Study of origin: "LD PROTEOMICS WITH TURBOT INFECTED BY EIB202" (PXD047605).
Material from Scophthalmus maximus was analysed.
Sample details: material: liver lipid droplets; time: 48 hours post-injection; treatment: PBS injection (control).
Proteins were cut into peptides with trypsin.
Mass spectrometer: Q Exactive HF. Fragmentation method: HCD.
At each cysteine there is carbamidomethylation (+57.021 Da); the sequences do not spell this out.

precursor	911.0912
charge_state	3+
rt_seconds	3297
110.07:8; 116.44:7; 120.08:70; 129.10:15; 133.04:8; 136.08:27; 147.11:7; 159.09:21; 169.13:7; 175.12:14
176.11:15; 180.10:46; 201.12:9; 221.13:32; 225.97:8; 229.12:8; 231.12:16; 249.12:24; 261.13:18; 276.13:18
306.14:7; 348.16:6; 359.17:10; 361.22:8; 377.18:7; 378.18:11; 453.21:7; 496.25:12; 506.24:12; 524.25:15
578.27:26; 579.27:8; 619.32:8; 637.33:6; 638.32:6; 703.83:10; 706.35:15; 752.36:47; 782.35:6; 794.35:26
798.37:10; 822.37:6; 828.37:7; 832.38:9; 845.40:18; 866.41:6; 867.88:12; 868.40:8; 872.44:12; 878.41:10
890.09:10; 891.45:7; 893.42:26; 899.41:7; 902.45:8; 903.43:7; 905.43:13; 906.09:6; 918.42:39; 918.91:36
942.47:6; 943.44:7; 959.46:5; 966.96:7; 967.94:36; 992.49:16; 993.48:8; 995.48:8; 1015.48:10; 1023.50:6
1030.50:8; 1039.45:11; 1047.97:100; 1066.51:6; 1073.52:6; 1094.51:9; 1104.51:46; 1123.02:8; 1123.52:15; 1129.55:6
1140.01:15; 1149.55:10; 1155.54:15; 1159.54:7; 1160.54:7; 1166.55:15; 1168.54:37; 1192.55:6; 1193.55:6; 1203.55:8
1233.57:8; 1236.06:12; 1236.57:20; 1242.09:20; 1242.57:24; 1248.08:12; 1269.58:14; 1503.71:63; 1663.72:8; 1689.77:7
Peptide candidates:
1) LM(+15.99)SSTTYLEWPQEEEGKPEFWK 90%
Mods: oxidation on M2
Share of listed intensity explained: 26%
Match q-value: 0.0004
Annotation: immonium F (120.08) | y1-H2O (129.10) | immonium Y (136.08) | y1 (147.11) | immonium W (159.09) | b2 (261.13) | b3 (348.16) | y11^2 (703.83) | y5 (706.35) | y12^2 (752.36) | b7-H2O (782.35) | y13^2 (845.40) | precursor-NH3^3 (905.43) | y9 (1149.55) | y19^2 (1192.55) | y20^2 (1236.06) | y20^2 isotope (1236.57) | y12 (1503.71) | y13 (1689.77)